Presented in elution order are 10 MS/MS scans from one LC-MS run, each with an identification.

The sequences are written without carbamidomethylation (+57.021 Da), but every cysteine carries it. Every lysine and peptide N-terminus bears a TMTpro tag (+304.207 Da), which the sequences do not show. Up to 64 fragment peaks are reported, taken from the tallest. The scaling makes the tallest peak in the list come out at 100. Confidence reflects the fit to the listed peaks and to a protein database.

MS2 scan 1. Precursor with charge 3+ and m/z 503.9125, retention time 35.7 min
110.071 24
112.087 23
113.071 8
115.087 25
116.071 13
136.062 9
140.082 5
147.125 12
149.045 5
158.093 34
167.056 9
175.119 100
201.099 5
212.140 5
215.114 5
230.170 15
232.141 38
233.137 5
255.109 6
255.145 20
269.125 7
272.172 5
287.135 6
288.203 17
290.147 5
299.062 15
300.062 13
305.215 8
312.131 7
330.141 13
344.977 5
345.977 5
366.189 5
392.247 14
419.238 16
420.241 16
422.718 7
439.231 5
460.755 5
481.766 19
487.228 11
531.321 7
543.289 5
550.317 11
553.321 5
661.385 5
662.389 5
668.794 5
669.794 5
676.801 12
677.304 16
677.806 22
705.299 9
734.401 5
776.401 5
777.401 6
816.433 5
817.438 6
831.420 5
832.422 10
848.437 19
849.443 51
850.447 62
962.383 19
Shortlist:
  SRPCGPCSER, probability 0.90
Elemental formula: C53[13C]7H101N19[15N]2O20S2
Precursor error: +0.5 ppm
Explained intensity: 26%
Backbone bonds with an ion: 4 of 9
Species: Homo sapiens
Peak labels:
110.071 24 unknown
112.087 23 Imm-R-NH3
113.071 8 unknown
115.087 25 unknown
116.071 13 unknown
136.062 9 unknown
140.082 5 unknown
147.125 12 unknown
149.045 5 unknown
158.093 34 y1-NH3+
167.056 9 unknown
175.119 100 y1+
201.099 5 unknown
212.140 5 unknown
215.114 5 unknown
230.170 15 unknown
232.141 38 unknown
233.137 5 unknown
255.109 6 unknown
255.145 20 unknown
269.125 7 unknown
272.172 5 unknown
287.135 6 y2-NH3+
288.203 17 unknown
290.147 5 unknown
299.062 15 unknown
300.062 13 unknown
305.215 8 cleaved tag
312.131 7 unknown
330.141 13 unknown
344.977 5 unknown
345.977 5 unknown
366.189 5 unknown
392.247 14 b1+
419.238 16 unknown
420.241 16 unknown
422.718 7 b5-H2O++
439.231 5 unknown
460.755 5 unknown
481.766 19 unknown
487.228 11 unknown
531.321 7 b2-NH3+
543.289 5 unknown
550.317 11 unknown
553.321 5 unknown
661.385 5 unknown
662.389 5 unknown
668.794 5 unknown
669.794 5 unknown
676.801 12 unknown
677.304 16 unknown
677.806 22 unknown
705.299 9 y6+
734.401 5 unknown
776.401 5 unknown
777.401 6 unknown
816.433 5 unknown
817.438 6 unknown
831.420 5 unknown
832.422 10 unknown
848.437 19 unknown
849.443 51 unknown
850.447 62 unknown
962.383 19 y8+

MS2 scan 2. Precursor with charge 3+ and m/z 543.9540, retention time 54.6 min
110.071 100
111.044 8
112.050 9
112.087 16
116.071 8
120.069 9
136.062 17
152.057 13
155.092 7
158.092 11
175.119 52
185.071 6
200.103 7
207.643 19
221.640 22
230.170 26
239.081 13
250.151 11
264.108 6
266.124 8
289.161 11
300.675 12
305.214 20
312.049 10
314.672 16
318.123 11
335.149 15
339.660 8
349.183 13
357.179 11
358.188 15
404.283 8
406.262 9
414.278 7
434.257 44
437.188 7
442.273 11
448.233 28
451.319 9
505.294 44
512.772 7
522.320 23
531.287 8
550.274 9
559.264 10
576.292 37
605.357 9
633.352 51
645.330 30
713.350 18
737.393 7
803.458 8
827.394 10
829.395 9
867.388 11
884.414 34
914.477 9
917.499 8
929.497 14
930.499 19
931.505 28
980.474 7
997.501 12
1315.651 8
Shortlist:
  EAQLGNHQICR, probability 0.99
Elemental formula: C61[13C]7H113N21[15N]2O21S
Precursor error: +1.5 ppm
Explained intensity: 56%
Backbone bonds with an ion: 10 of 10
Species: Homo sapiens
Peak labels:
110.071 100 Imm-H
111.044 8 unknown
112.050 9 unknown
112.087 16 Imm-R-NH3
116.071 8 unknown
120.069 9 unknown
136.062 17 unknown
152.057 13 unknown
155.092 7 unknown
158.092 11 y1-NH3+
175.119 52 y1+
185.071 6 unknown
200.103 7 internal-AQ
207.643 19 unknown
221.640 22 unknown
230.170 26 unknown
239.081 13 unknown
250.151 11 unknown
264.108 6 unknown
266.124 8 internal-HQ
289.161 11 unknown
300.675 12 unknown
305.214 20 cleaved tag
312.049 10 unknown
314.672 16 unknown
318.123 11 y2-NH3+
335.149 15 y2+
339.660 8 unknown
349.183 13 unknown
357.179 11 y5++
358.188 15 unknown
404.283 8 unknown
406.262 9 a1+
414.278 7 unknown
434.257 44 b1+
437.188 7 internal-GNHQ
442.273 11 unknown
448.233 28 y3+
451.319 9 unknown
505.294 44 b2+
512.772 7 unknown
522.320 23 unknown
531.287 8 unknown
550.274 9 unknown
559.264 10 y4-NH3+
576.292 37 y4+
605.357 9 a3+
633.352 51 b3+
645.330 30 unknown
713.350 18 y5+
737.393 7 unknown
803.458 8 b5+
827.394 10 y6+
829.395 9 unknown
867.388 11 y7-NH3+
884.414 34 y7+
914.477 9 unknown
917.499 8 b6+
929.497 14 unknown
930.499 19 unknown
931.505 28 unknown
980.474 7 y8-NH3+
997.501 12 y8+
1315.651 8 unknown

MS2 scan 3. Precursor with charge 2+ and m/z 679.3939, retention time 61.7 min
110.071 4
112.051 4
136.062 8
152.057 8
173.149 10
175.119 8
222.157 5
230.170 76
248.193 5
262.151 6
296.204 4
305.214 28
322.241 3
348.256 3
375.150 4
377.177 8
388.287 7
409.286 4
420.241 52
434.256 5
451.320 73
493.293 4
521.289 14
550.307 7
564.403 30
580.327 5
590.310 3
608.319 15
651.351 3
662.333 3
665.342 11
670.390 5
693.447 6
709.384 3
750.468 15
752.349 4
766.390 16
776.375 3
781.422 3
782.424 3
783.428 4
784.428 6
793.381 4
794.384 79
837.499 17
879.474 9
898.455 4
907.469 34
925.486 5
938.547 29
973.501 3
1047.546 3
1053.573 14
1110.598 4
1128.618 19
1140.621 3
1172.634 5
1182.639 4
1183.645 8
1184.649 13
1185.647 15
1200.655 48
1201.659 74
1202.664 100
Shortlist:
  DTSGEIK, probability 0.99
Elemental formula: C46[13C]14H102N10[15N]4O20
Precursor error: -1.0 ppm
Explained intensity: 46%
Backbone bonds with an ion: 6 of 6
Species: Homo sapiens
Peak labels:
110.071 4 unknown
112.051 4 unknown
136.062 8 unknown
152.057 8 unknown
173.149 10 unknown
175.119 8 unknown
222.157 5 unknown
230.170 76 unknown
248.193 5 unknown
262.151 6 unknown
296.204 4 unknown
305.214 28 cleaved tag
322.241 3 unknown
348.256 3 unknown
375.150 4 internal-TSGE
377.177 8 unknown
388.287 7 unknown
409.286 4 unknown
420.241 52 b1+
434.256 5 unknown
451.320 73 y1+
493.293 4 a2+
521.289 14 b2+
550.307 7 unknown
564.403 30 y2+
580.327 5 a3+
590.310 3 b3-H2O+
608.319 15 b3+
651.351 3 unknown
662.333 3 unknown
665.342 11 b4+
670.390 5 prec-H2O++
693.447 6 y3+
709.384 3 unknown
750.468 15 y4+
752.349 4 unknown
766.390 16 a5+
776.375 3 b5-H2O+
781.422 3 unknown
782.424 3 unknown
783.428 4 unknown
784.428 6 unknown
793.381 4 unknown
794.384 79 b5+
837.499 17 y5+
879.474 9 a6+
898.455 4 unknown
907.469 34 b6+
925.486 5 unknown
938.547 29 y6+
973.501 3 unknown
1047.546 3 unknown
1053.573 14 unknown
1110.598 4 unknown
1128.618 19 unknown
1140.621 3 unknown
1172.634 5 unknown
1182.639 4 unknown
1183.645 8 unknown
1184.649 13 unknown
1185.647 15 unknown
1200.655 48 unknown
1201.659 74 unknown
1202.664 100 unknown

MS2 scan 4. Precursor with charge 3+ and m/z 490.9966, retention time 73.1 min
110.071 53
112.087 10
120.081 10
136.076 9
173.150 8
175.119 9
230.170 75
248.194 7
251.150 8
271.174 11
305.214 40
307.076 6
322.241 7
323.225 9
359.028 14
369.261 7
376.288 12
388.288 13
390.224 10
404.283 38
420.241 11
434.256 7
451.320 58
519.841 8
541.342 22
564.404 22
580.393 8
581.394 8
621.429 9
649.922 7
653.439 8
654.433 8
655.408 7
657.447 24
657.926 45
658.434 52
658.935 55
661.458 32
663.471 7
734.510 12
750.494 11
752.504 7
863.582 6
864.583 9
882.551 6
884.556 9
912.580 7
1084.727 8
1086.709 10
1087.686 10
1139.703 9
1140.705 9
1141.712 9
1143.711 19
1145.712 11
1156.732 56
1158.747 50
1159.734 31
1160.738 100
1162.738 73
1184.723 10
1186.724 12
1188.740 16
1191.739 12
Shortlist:
  VHLRPLK, probability 0.99
Elemental formula: C56[13C]14H121N15[15N]4O14
Precursor error: -0.8 ppm
Explained intensity: 23%
Backbone bonds with an ion: 5 of 6
Species: Homo sapiens
Peak labels:
110.071 53 Imm-H
112.087 10 Imm-R-NH3
120.081 10 unknown
136.076 9 unknown
173.150 8 unknown
175.119 9 unknown
230.170 75 unknown
248.194 7 unknown
251.150 8 unknown
271.174 11 b2++
305.214 40 cleaved tag
307.076 6 unknown
322.241 7 unknown
323.225 9 unknown
359.028 14 unknown
369.261 7 unknown
376.288 12 a1+
388.288 13 unknown
390.224 10 unknown
404.283 38 b1+
420.241 11 unknown
434.256 7 unknown
451.320 58 y1+
519.841 8 unknown
541.342 22 b2+
564.404 22 y2+
580.393 8 unknown
581.394 8 unknown
621.429 9 unknown
649.922 7 unknown
653.439 8 unknown
654.433 8 unknown
655.408 7 unknown
657.447 24 unknown
657.926 45 unknown
658.434 52 unknown
658.935 55 unknown
661.458 32 y3+
663.471 7 unknown
734.510 12 unknown
750.494 11 unknown
752.504 7 unknown
863.582 6 unknown
864.583 9 unknown
882.551 6 unknown
884.556 9 unknown
912.580 7 unknown
1084.727 8 unknown
1086.709 10 unknown
1087.686 10 unknown
1139.703 9 unknown
1140.705 9 unknown
1141.712 9 unknown
1143.711 19 unknown
1145.712 11 unknown
1156.732 56 unknown
1158.747 50 unknown
1159.734 31 unknown
1160.738 100 unknown
1162.738 73 unknown
1184.723 10 unknown
1186.724 12 unknown
1188.740 16 unknown
1191.739 12 unknown

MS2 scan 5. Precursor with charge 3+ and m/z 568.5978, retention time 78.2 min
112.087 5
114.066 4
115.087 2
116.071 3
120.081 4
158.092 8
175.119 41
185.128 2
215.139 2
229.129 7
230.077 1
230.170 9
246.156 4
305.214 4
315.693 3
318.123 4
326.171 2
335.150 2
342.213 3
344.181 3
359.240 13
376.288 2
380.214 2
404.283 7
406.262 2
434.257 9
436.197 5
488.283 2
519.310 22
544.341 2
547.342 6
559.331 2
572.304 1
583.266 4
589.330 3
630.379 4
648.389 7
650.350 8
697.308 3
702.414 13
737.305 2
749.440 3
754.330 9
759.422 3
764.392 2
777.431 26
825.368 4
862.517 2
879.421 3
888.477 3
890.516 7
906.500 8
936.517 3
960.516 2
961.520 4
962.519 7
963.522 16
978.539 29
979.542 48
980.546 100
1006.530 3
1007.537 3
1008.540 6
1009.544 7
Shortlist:
  VDMNDAGNFTCR, probability 0.99
Elemental formula: C63[13C]7H111N19[15N]2O24S2
Precursor error: -0.7 ppm
Explained intensity: 26%
Backbone bonds with an ion: 11 of 11
Species: Homo sapiens
Peak labels:
112.087 5 Imm-R-NH3
114.066 4 unknown
115.087 2 unknown
116.071 3 unknown
120.081 4 Imm-F
158.092 8 y1-NH3+
175.119 41 y1+
185.128 2 unknown
215.139 2 unknown
229.129 7 unknown
230.077 1 unknown
230.170 9 unknown
246.156 4 unknown
305.214 4 cleaved tag
315.693 3 unknown
318.123 4 y2-NH3+
326.171 2 unknown
335.150 2 y2+
342.213 3 unknown
344.181 3 unknown
359.240 13 unknown
376.288 2 a1+
380.214 2 unknown
404.283 7 b1+
406.262 2 unknown
434.257 9 unknown
436.197 5 y3+
488.283 2 unknown
519.310 22 b2+
544.341 2 unknown
547.342 6 unknown
559.331 2 unknown
572.304 1 unknown
583.266 4 y4+
589.330 3 unknown
630.379 4 unknown
648.389 7 unknown
650.350 8 b3+
697.308 3 y5+
702.414 13 unknown
737.305 2 y6-NH3+
749.440 3 unknown
754.330 9 y6+
759.422 3 unknown
764.392 2 b4+
777.431 26 unknown
825.368 4 y7+
862.517 2 unknown
879.421 3 b5+
888.477 3 unknown
890.516 7 unknown
906.500 8 unknown
936.517 3 unknown
960.516 2 unknown
961.520 4 unknown
962.519 7 unknown
963.522 16 unknown
978.539 29 unknown
979.542 48 unknown
980.546 100 unknown
1006.530 3 unknown
1007.537 3 unknown
1008.540 6 unknown
1009.544 7 unknown

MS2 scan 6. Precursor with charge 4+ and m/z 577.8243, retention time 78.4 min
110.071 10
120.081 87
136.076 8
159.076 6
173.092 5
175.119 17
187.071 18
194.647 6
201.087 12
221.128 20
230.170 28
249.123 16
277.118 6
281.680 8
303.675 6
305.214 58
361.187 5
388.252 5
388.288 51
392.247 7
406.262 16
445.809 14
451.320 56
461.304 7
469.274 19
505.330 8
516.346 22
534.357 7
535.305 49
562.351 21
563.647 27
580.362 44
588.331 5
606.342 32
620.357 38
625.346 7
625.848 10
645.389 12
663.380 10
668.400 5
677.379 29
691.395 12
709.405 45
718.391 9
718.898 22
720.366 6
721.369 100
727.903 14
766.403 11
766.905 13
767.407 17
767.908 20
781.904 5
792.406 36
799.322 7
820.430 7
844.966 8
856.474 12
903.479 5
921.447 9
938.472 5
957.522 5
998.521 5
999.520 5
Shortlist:
  SLDPADERDDVLAKR, probability 0.90
Elemental formula: C86[13C]14H168N24[15N]4O33
Precursor error: +0.1 ppm
Explained intensity: 17%
Backbone bonds with an ion: 6 of 14
Species: Homo sapiens
Peak labels:
110.071 10 unknown
120.081 87 unknown
136.076 8 unknown
159.076 6 unknown
173.092 5 unknown
175.119 17 y1+
187.071 18 unknown
194.647 6 unknown
201.087 12 unknown
221.128 20 unknown
230.170 28 unknown
249.123 16 unknown
277.118 6 unknown
281.680 8 unknown
303.675 6 unknown
305.214 58 cleaved tag
361.187 5 unknown
388.252 5 unknown
388.288 51 unknown
392.247 7 b1+
406.262 16 unknown
445.809 14 y5++
451.320 56 unknown
461.304 7 unknown
469.274 19 y9+++
505.330 8 b2+
516.346 22 unknown
534.357 7 unknown
535.305 49 unknown
562.351 21 unknown
563.647 27 y12+++
580.362 44 unknown
588.331 5 unknown
606.342 32 unknown
620.357 38 b3+
625.346 7 unknown
625.848 10 unknown
645.389 12 unknown
663.380 10 unknown
668.400 5 unknown
677.379 29 unknown
691.395 12 unknown
709.405 45 unknown
718.391 9 unknown
718.898 22 unknown
720.366 6 unknown
721.369 100 unknown
727.903 14 unknown
766.403 11 unknown
766.905 13 unknown
767.407 17 unknown
767.908 20 unknown
781.904 5 unknown
792.406 36 unknown
799.322 7 unknown
820.430 7 unknown
844.966 8 y12++
856.474 12 unknown
903.479 5 b6+
921.447 9 unknown
938.472 5 unknown
957.522 5 unknown
998.521 5 unknown
999.520 5 unknown

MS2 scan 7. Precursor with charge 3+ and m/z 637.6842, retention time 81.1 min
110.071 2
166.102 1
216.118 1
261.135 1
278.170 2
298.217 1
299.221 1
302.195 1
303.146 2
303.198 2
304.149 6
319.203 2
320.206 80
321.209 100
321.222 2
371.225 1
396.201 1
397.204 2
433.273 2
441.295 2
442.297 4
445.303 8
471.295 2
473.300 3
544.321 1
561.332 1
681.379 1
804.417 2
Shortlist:
  QQNELAELHANLAR, probability 0.90
Elemental formula: C75[13C]7H136N24[15N]2O26
Precursor error: +0.7 ppm
Explained intensity: 4%
Backbone bonds with an ion: 5 of 13
Species: Homo sapiens
Peak labels:
110.071 2 Imm-H
166.102 1 unknown
216.118 1 unknown
261.135 1 unknown
278.170 2 unknown
298.217 1 unknown
299.221 1 unknown
302.195 1 unknown
303.146 2 unknown
303.198 2 unknown
304.149 6 unknown
319.203 2 unknown
320.206 80 unknown
321.209 100 unknown
321.222 2 unknown
371.225 1 unknown
396.201 1 unknown
397.204 2 unknown
433.273 2 b1+
441.295 2 unknown
442.297 4 unknown
445.303 8 unknown
471.295 2 unknown
473.300 3 unknown
544.321 1 y5+
561.332 1 b2+
681.379 1 y6+
804.417 2 b4+

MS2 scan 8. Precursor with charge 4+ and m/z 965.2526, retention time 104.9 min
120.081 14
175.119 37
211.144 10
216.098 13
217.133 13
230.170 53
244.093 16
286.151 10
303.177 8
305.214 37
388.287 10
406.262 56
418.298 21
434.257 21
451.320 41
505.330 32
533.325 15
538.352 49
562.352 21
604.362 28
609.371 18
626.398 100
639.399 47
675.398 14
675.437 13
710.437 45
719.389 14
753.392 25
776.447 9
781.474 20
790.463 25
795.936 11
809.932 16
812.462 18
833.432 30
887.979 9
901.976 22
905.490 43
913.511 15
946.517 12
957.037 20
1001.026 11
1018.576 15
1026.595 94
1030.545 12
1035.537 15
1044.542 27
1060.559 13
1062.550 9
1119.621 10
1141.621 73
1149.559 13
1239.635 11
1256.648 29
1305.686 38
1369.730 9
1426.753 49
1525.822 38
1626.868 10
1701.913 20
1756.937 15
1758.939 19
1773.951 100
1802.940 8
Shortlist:
  EVAATEEDVTRLPSPTSPFSSLSQDQAATSK, probability 0.99
Elemental formula: C153[13C]14H271N39[15N]4O60
Precursor error: -0.4 ppm
Explained intensity: 39%
Backbone bonds with an ion: 18 of 30
Species: Homo sapiens
Peak labels:
120.081 14 Imm-F
175.119 37 unknown
211.144 10 unknown
216.098 13 unknown
217.133 13 unknown
230.170 53 unknown
244.093 16 unknown
286.151 10 unknown
303.177 8 unknown
305.214 37 cleaved tag
388.287 10 unknown
406.262 56 a1+
418.298 21 unknown
434.257 21 b1+
451.320 41 y1+
505.330 32 a2+
533.325 15 b2+
538.352 49 y2+
562.352 21 unknown
604.362 28 b3+
609.371 18 unknown
626.398 100 unknown
639.399 47 y3+
675.398 14 b4+
675.437 13 unknown
710.437 45 y4+
719.389 14 unknown
753.392 25 b11++
776.447 9 b5+
781.474 20 y5+
790.463 25 unknown
795.936 11 unknown
809.932 16 b12++
812.462 18 unknown
833.432 30 unknown
887.979 9 unknown
901.976 22 b14++
905.490 43 b6+
913.511 15 unknown
946.517 12 unknown
957.037 20 unknown
1001.026 11 b16++
1018.576 15 unknown
1026.595 94 unknown
1030.545 12 unknown
1035.537 15 b17-H2O++
1044.542 27 b17++
1060.559 13 unknown
1062.550 9 unknown
1119.621 10 unknown
1141.621 73 unknown
1149.559 13 b8+
1239.635 11 unknown
1256.648 29 unknown
1305.686 38 y22++
1369.730 9 unknown
1426.753 49 unknown
1525.822 38 unknown
1626.868 10 unknown
1701.913 20 unknown
1756.937 15 unknown
1758.939 19 unknown
1773.951 100 unknown
1802.940 8 b14+
Further peaks fit a co-eluting peptide: TVGIDDLTGEPLIQR/2 at m/z 966.04, with 175.119 is y1+ | 303.177 is y2+ | 562.352 is b3+ | 626.398 is y5+ | 675.437 is b4+ | 790.463 is b5+ | 812.462 is y7+ | 913.511 is y8+ | 1018.576 is b7+ | 1026.595 is y9+ | 1119.621 is b8+ | 1141.621 is y10+ | 1256.648 is y11+ | 1369.730 is y12+ | 1426.753 is y13+ | 1525.822 is y14+

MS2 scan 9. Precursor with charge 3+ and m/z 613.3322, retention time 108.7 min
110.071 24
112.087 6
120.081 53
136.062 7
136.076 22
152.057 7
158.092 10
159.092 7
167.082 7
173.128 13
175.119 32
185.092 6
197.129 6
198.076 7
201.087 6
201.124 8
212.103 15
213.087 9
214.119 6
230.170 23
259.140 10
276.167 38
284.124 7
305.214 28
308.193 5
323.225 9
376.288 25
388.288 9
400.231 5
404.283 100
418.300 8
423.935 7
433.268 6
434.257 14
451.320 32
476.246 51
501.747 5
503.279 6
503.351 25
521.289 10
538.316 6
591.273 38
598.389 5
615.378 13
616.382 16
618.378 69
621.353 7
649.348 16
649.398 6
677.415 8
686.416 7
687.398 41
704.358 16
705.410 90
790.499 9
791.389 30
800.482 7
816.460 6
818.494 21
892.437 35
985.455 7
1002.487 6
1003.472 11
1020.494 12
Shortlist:
  VVDSLQTSLDAETR, probability 0.99
Elemental formula: C71[13C]7H133N19[15N]2O29
Precursor error: -0.3 ppm
Explained intensity: 65%
Backbone bonds with an ion: 12 of 13
Peak labels:
110.071 24 unknown
112.087 6 Imm-R-NH3
120.081 53 unknown
136.062 7 unknown
136.076 22 unknown
152.057 7 unknown
158.092 10 y1-NH3+
159.092 7 unknown
167.082 7 unknown
173.128 13 internal-SL-CO
175.119 32 y1+
185.092 6 unknown
197.129 6 unknown
198.076 7 unknown
201.087 6 internal-AE
201.124 8 internal-SL
212.103 15 unknown
213.087 9 unknown
214.119 6 unknown
230.170 23 unknown
259.140 10 y2-NH3+
276.167 38 y2+
284.124 7 unknown
305.214 28 cleaved tag
308.193 5 unknown
323.225 9 unknown
376.288 25 a1+
388.288 9 unknown
400.231 5 unknown
404.283 100 b1+
418.300 8 unknown
423.935 7 unknown
433.268 6 unknown
434.257 14 unknown
451.320 32 unknown
476.246 51 y4+
501.747 5 y9-H2O++
503.279 6 unknown
503.351 25 b2+
521.289 10 unknown
538.316 6 unknown
591.273 38 y5+
598.389 5 unknown
615.378 13 unknown
616.382 16 unknown
618.378 69 b3+
621.353 7 unknown
649.348 16 unknown
649.398 6 unknown
677.415 8 a4+
686.416 7 unknown
687.398 41 b4-H2O+
704.358 16 y6+
705.410 90 b4+
790.499 9 a5+
791.389 30 y7+
800.482 7 b5-H2O+
816.460 6 unknown
818.494 21 b5+
892.437 35 y8+
985.455 7 unknown
1002.487 6 y9-H2O+
1003.472 11 y9-NH3+
1020.494 12 y9+

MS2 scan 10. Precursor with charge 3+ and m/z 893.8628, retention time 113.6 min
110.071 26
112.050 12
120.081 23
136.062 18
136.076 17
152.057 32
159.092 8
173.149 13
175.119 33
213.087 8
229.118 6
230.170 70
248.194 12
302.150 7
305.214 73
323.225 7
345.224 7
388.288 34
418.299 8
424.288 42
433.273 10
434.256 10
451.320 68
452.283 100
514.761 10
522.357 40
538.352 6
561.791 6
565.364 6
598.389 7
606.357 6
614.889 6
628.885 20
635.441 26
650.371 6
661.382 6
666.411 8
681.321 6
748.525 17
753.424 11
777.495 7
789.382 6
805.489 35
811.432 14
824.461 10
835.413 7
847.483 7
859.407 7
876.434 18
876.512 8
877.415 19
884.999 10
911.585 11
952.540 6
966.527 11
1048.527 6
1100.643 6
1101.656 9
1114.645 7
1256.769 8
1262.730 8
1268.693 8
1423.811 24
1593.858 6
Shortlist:
  FPGFAKPGTEQYLLAK, probability 0.99
Elemental formula: C109[13C]21H202N22[15N]6O31
Precursor error: +1.8 ppm
Explained intensity: 52%
Backbone bonds with an ion: 10 of 15
Species: Homo sapiens
Peak labels:
110.071 26 unknown
112.050 12 unknown
120.081 23 Imm-F
136.062 18 unknown
136.076 17 Imm-Y
152.057 32 unknown
159.092 8 unknown
173.149 13 unknown
175.119 33 unknown
213.087 8 unknown
229.118 6 unknown
230.170 70 unknown
248.194 12 unknown
302.150 7 internal-PGF
305.214 73 cleaved tag
323.225 7 unknown
345.224 7 unknown
388.288 34 unknown
418.299 8 unknown
424.288 42 a1+
433.273 10 unknown
434.256 10 unknown
451.320 68 y1+
452.283 100 b1+
514.761 10 unknown
522.357 40 y2+
538.352 6 unknown
561.791 6 unknown
565.364 6 unknown
598.389 7 unknown
606.357 6 b3+
614.889 6 unknown
628.885 20 b6++
635.441 26 y3+
650.371 6 unknown
661.382 6 unknown
666.411 8 unknown
681.321 6 unknown
748.525 17 y4+
753.424 11 b4+
777.495 7 unknown
789.382 6 unknown
805.489 35 internal-PGFAK
811.432 14 unknown
824.461 10 b5+
835.413 7 unknown
847.483 7 unknown
859.407 7 unknown
876.434 18 unknown
876.512 8 unknown
877.415 19 unknown
884.999 10 b11++
911.585 11 y5+
952.540 6 unknown
966.527 11 b12++
1048.527 6 unknown
1100.643 6 unknown
1101.656 9 unknown
1114.645 7 y15++
1256.769 8 b6+
1262.730 8 unknown
1268.693 8 unknown
1423.811 24 y10+
1593.858 6 unknown

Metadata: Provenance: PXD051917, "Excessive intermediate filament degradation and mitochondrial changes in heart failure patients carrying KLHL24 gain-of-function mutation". The sample analysed here came from Homo sapiens. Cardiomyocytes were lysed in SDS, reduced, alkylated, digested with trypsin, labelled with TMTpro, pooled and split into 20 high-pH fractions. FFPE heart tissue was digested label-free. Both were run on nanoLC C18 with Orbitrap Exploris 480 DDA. The protease here was trypsin. The fragmentation method was HCD, and the measurements were made on Orbitrap Exploris 480.